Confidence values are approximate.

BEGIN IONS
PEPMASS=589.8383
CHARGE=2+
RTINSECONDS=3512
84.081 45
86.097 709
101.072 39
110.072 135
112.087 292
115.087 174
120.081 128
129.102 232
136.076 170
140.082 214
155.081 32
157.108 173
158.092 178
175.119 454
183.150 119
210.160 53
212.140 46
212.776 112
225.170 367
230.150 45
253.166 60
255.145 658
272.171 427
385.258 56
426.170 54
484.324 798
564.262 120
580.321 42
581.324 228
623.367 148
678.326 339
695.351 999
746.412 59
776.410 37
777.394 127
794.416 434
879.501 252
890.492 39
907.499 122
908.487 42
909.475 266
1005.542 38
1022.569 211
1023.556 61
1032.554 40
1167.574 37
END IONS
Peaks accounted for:
175.119: y1
272.171: y2
385.258: y3
484.324: y4
746.412: y6
909.475: y7
1022.569: y8
580.321: b4
695.351: b5
794.416: b6
907.499: b7
157.108: y1-H2O
158.092: y1-NH3
255.145: y2-NH3
1005.542: y8-NH3
253.166: b2-NH3
678.326: b5-NH3
776.410: b6-H2O
777.394: b6-NH3
879.501: a7
581.324: precursor-NH3++
86.097: imm L/I
112.087: imm R-NH3
120.081: imm F
136.076: imm Y
Plausible peptides: {"RLYFDVIPR": "high, 99%"}
PTMs: none; Formula: C56H87N15O13; Monoisotopic mass: 1177.6608 Da; Share of listed intensity explained: 77%; Cleavages seen: 8 of 8; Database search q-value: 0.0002; Source protein: Lysine--tRNA ligase (lysS, A0A1I7MXR0); Order taken from the database: none

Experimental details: Sample: Hyphomicrobium sp. MC8b. Recorded for this sample: strain: MC8b; material: cells; medium: mineral minimal medium; time: exponential phase; genome: PRJEB40967. Protein digestion was performed with trypsin. Which instrument? Q Exactive HF.